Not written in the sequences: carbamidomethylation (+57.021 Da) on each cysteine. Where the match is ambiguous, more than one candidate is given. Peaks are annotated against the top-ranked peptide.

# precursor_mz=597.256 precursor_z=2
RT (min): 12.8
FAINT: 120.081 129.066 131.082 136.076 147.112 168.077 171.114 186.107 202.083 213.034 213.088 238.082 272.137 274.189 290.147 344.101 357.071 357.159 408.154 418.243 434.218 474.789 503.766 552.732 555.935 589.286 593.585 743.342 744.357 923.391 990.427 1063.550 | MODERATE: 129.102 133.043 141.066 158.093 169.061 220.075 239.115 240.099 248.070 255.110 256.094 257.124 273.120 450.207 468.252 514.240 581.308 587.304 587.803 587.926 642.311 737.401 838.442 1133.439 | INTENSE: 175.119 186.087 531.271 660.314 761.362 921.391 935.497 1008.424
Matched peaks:
133.043  immonium C(cam)
158.093  a2+
168.077  b2-H2O+
169.061  b2-NH3+
175.119  y1+
186.087  b2+
202.083  int(NS)
220.075  int(SC-CO)
248.070  int(SC)
255.110  b3-H2O+
256.094  b3-NH3+
273.120  b3+
274.189  y2+
357.159  int(PCV)
434.218  y3+
514.240  y4-NH3+
531.271  y4+
552.732  y9-H2O++
660.314  y5+
761.362  y6+
921.391  y7+
1008.424  y8+
Candidate: ANSCTEPCVR
Match probability: 99%
PTMs: only the fixed ones
Chemical formula: C45H76N16O18S2
Theoretical neutral mass: 1192.4965 Da
Backbone bonds with an ion: 8 of 9
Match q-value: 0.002
Precursor neutral mass: 1192.497 Da
Order not shown by the fragments: A1-N2

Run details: The sample: material: tomb wall material. The peptides result from digestion with trypsin. Which instrument? Orbitrap Exploris 480.